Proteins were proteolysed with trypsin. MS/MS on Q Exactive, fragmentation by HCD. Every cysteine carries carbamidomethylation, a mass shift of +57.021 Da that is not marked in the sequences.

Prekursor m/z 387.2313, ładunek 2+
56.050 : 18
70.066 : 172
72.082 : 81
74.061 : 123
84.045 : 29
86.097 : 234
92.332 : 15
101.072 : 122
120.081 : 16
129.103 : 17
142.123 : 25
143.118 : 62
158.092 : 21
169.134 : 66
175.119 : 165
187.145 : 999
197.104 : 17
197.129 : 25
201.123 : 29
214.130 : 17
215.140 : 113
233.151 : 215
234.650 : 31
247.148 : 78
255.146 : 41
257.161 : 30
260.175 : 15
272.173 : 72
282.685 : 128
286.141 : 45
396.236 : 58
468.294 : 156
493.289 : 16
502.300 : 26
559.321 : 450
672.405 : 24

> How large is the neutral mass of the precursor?
Neutral mass = 2 × (m/z − 1.00728) = 772.448 Da.

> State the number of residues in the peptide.
It has 7 residues.

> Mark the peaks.
175.119 -> y1 +R; 502.300 -> y4 +DLV; 559.321 -> y5 +G; 672.405 -> y6 +L; 215.140 -> b2 +TL; 158.092 -> y1-17; 257.161 -> y2-17; 197.129 -> b2-18; 74.061 -> a1; 187.145 -> a2; 286.141 -> internal LGD; 72.082 -> immonium V; 86.097 -> immonium L/I

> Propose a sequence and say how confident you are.
1. TLGDLVR 0.99

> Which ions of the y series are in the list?
y1, y4, y5 and y6.

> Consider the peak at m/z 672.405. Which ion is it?
The peak at m/z 672.405 comes from y6, that is, the last 6 residues (LGDLVR), charge 1+.

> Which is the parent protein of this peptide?
Stalled ribosome sensor GCN1 (Gcn1, E9PVA8), residues 1948 to 1954; the same sequence is also encoded elsewhere (other genes: 14).

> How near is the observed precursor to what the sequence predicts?
The calculated m/z equals 387.2294; accordingly, the error equals +4.8 ppm.